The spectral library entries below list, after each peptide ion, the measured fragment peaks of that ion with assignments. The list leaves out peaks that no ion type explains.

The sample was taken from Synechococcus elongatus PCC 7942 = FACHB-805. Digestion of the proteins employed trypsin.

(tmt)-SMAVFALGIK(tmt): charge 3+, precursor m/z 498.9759
120.081  100 <imm F> / 143.118  6 <internal AV-CO> / 157.134  5 <internal AL-CO> / 171.113  3 <internal AV> / 185.129  3 <internal AL>
230.170  38 <whole tag> / 317.203  5 <b1> / 376.276  60 <y1> / 448.243  13 <b2> / 471.350  2 <y2-H2O>
489.360  23 <y2> / 491.285  8 <a3> / 519.280  64 <b3> / 546.382  80 <y3> / 590.354  10 <a4>
618.348  99 <b4> / 659.466  15 <y4> / 730.502  4 <y5> / 737.420  7 <a5> / 765.416  50 <b5>
808.458  3 <a6> / 836.454  27 <b6> / 1006.559  2 <b8>
Chance of being right: 0.99

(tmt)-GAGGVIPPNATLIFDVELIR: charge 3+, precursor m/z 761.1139
120.081  33 <imm F> / 158.093  6 <y1-NH3> / 175.119  36 <y1> / 183.149  9 <internal IP-CO> / 187.144  4 <internal TL-CO>
199.181  5 <internal LI-CO> / 201.124  5 <internal VE-CO> / 211.144  8 <internal IP> / 212.103  10 <internal PN> / 215.139  7 <internal TL>
227.175  4 <internal LI> / 229.119  4 <internal VE> / 230.170  44 <whole tag> / 271.177  5 <y2-NH3> / 283.140  7 <internal PNA>
288.203  4 <y2> / 309.156  17 <internal PPN> / 358.229  5 <b2> / 380.193  14 <internal PPNA> / 401.288  8 <y3>
472.272  35 <b4> / 481.241  8 <internal PPNAT> / 530.330  5 <y4> / 543.346  43 <a5> / 571.340  100 <b5>
629.399  31 <y5> / 656.430  18 <a6> / 684.424  94 <b6> / 744.427  13 <y6> / 799.450  6 <y14 2+>
891.494  30 <y7> / 1004.579  32 <y8> / 1117.662  17 <y9> / 1218.711  14 <y10> / 1289.746  6 <y11>
1403.787  6 <y12> / 1500.846  11 <y13>
Chance of being right: 0.99

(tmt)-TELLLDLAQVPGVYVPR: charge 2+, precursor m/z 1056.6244
136.076  17 <imm Y> / 158.093  6 <y1-NH3> / 175.119  38 <y1> / 230.170  100 <whole tag> / 254.150  10 <internal VPG>
272.172  10 <y2> / 331.219  8 <b1> / 417.214  7 <internal PGVY> / 460.261  20 <b2> / 573.345  18 <b3>
686.429  12 <b4> / 787.448  12 <y7> / 886.508  8 <y8> / 1027.625  6 <b7> / 1085.609  9 <y10>
1098.665  7 <b8> / 1198.697  22 <y11> / 1226.723  8 <b9> / 1313.720  10 <y12> / 1426.808  11 <y13>
1539.895  7 <y14>
Chance of being right: 0.99

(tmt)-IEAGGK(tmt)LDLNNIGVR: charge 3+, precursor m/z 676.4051
112.087  6 <imm R-NH3> / 158.093  16 <y1-NH3> / 175.119  50 <y1> / 230.170  100 <whole tag> / 315.259  12 <a1>
343.254  19 <b1> / 472.297  16 <b2> / 507.821  7 <b6 2+> / 558.337  16 <y5> / 621.877  38 <b8 2+>
670.733  8 <prec-NH3 3+> / 678.418  6 <b9 2+> / 735.439  9 <b10 2+> / 735.938  10 <b10 2+ isotope> / 778.460  14 <y13 2+>
785.463  29 <y7> / 792.460  15 <b11 2+> / 842.980  10 <y14 2+> / 843.480  14 <y14 2+ isotope> / 877.513  7 <b13 2+>
900.485  7 <y8>
Chance of being right: 0.99

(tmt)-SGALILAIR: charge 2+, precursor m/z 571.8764
112.087  7 <imm R-NH3> / 158.093  11 <y1-NH3> / 175.119  66 <y1> / 230.171  100 <whole tag> / 271.177  8 <y2-NH3>
317.202  5 <b1> / 445.261  12 <b3> / 558.345  29 <b4> / 643.434  5 <a5> / 671.430  32 <b5>
784.513  14 <b6> / 826.551  6 <y8> / 855.551  16 <b7>
Chance of being right: 0.99